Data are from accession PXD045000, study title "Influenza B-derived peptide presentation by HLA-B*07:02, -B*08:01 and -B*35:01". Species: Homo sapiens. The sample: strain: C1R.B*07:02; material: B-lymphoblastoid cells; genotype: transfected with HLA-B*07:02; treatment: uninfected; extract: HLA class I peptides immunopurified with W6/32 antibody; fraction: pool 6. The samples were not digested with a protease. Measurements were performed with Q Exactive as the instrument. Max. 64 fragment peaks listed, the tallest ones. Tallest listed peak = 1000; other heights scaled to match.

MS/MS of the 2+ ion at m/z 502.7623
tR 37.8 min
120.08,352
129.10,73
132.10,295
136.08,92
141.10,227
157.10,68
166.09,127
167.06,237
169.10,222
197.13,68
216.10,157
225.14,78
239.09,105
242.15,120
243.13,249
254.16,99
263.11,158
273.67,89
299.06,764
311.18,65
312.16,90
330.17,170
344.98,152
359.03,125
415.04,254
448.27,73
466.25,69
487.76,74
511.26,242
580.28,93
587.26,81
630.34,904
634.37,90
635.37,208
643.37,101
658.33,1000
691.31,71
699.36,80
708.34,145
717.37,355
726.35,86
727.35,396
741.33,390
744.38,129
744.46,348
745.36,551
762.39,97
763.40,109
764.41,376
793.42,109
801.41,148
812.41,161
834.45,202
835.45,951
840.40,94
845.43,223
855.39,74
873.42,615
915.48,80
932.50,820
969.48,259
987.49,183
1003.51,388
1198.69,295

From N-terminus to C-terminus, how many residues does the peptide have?
It contains 9 residues.

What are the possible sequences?
GPREAFSQL - almost certain, 99%

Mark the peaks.
y1 132.10 | y2-H2O 242.15 | y2-NH3 243.13 | b3 311.18 | y3-NH3 330.17 | b5 511.26 | a6 630.34 | b6 658.33 | a7 717.37 | b7-H2O 727.35 | b7 745.36 | a8 845.43 | b8 873.42

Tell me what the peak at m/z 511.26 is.
The annotation at m/z 511.26 is b5, which stands for the first 5 residues (GPREA), charge 1+.

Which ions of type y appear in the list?
y1.

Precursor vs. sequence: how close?
Taking 502.7616 as the calculated m/z, the error equals +1.3 ppm.

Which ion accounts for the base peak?
m/z 658.33 is assigned as b6, that is, the first 6 residues (GPREAF), charge 1+.